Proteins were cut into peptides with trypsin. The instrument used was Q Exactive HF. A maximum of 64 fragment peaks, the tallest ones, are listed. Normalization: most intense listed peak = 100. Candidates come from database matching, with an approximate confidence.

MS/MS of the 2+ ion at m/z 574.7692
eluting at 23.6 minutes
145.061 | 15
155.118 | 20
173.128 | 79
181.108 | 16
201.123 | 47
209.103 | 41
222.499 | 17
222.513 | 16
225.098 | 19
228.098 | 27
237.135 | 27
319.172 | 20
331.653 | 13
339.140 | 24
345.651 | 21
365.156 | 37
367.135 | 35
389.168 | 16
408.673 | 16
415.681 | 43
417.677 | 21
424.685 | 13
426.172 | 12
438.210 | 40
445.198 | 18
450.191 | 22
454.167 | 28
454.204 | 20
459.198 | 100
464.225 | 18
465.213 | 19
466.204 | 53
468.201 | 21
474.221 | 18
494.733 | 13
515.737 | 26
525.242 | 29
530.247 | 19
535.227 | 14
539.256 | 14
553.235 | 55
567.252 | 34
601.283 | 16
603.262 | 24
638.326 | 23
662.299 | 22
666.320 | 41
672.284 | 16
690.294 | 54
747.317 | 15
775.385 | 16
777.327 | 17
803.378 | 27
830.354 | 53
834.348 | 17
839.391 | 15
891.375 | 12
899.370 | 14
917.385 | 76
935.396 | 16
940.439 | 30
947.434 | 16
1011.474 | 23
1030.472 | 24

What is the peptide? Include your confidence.
HATYIEDSGR, probability 90%

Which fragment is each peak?
b(8)²⁺	459.198
b(8)	917.385
b(7)	830.354
b(7)²⁺	415.681
b(2)	209.103
y(8)	940.439
y(9)	1011.474
b(8)-H2O²⁺	450.191
y(3)	319.172
a(2)	181.108
y(7)	839.391